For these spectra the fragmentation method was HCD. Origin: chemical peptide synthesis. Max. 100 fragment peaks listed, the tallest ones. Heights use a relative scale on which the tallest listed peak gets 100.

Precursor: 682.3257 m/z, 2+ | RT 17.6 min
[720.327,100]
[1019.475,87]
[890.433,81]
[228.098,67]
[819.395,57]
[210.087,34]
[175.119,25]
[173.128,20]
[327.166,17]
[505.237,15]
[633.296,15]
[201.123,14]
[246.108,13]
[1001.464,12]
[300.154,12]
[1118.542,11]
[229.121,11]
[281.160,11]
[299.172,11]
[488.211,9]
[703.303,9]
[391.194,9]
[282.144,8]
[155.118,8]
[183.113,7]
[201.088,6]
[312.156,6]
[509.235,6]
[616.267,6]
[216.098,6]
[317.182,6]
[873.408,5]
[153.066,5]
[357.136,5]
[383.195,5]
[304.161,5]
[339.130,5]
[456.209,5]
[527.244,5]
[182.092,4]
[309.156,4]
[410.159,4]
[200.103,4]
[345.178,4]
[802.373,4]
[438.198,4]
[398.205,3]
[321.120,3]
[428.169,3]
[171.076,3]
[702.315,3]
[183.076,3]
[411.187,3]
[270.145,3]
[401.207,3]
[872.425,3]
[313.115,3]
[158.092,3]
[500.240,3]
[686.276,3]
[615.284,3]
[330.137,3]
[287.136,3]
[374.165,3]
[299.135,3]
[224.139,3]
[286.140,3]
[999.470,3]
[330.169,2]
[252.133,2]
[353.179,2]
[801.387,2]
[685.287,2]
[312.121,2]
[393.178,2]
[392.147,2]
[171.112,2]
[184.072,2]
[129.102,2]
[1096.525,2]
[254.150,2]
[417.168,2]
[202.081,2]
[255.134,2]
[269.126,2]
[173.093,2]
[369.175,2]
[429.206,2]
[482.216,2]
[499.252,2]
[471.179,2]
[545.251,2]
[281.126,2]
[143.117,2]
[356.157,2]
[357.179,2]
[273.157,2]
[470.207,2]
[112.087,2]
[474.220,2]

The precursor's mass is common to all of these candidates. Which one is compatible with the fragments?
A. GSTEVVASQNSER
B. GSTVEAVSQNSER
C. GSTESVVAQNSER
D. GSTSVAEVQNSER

GSTVEAVSQNSER, option B.

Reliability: 99%
Peak assignments: y6 720.327 | y9 1019.475 | y8 890.433 | b3-H2O 228.098 | y7 819.395 | y1 175.119 | int TV-CO 173.128 | b4-H2O 327.166 | y4 505.237 | y5 633.296 | int TV 201.123 | b3 246.108 | y9-H2O 1001.464 | int VEA 300.154 | y10 1118.542 | y4-NH3 488.211 | y6-NH3 703.303 | y3 391.194 | int VEA-H2O 282.144 | int TV-H2O 183.113 | int EA 201.088 | y5-NH3 616.267 | int SQ 216.098 | a4 317.182 | y8-NH3 873.408 | y2 304.161 | b5-H2O 456.209 | b6-H2O 527.244 | b4 345.178 | y7-NH3 802.373 | y6-H2O 702.315 | int EA-H2O 183.076 | y8-H2O 872.425 | y1-NH3 158.092 | y5-H2O 615.284 | y2-NH3 287.136 | y3-NH3 374.165 | y7-H2O 801.387 | int AV 171.112 | int NS-H2O 184.072 | int NS 202.081 | int EA-CO 173.093 | int VSQN 429.206 | b6 545.251 | int AV-CO 143.117 | imm R-NH3 112.087 | b5 474.220